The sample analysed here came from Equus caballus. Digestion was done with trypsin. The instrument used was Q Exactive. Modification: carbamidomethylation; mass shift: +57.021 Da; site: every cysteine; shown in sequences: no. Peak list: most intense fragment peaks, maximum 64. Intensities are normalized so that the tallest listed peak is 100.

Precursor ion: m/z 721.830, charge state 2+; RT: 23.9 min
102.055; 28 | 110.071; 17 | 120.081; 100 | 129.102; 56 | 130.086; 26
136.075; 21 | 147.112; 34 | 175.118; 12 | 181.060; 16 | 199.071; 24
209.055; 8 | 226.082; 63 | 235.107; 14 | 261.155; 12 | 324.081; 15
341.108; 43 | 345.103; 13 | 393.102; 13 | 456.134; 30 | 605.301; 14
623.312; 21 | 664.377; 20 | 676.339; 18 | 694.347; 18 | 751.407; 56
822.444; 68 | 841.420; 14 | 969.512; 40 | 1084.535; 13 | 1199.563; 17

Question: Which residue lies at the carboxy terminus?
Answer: K = lysine.

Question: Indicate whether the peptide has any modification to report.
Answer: The answer is no.

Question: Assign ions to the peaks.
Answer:
147.112  y(1)+ +K
664.377  y(5)+
751.407  y(6)+ +S
822.444  y(7)+ +A
969.512  y(8)+ +F
1084.535  y(9)+ +D
1199.563  y(10)+ +D
129.102  y(1)-H2O+
130.086  y(1)-NH3+
226.082  b(2)-H2O+
341.108  b(3)-H2O+
456.134  b(4)-H2O+
102.055  a(1)+
235.107  int SF
345.103  int NDD
120.081  imm F

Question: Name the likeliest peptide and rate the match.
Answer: ENDDFASFRVDK
Match confidence: 99%

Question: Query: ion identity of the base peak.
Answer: The peak at m/z 120.081 belongs to imm F, i.e. the immonium ion of phenylalanine.

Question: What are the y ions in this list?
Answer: y1, y5, y6, y7, y8, y9 and y10.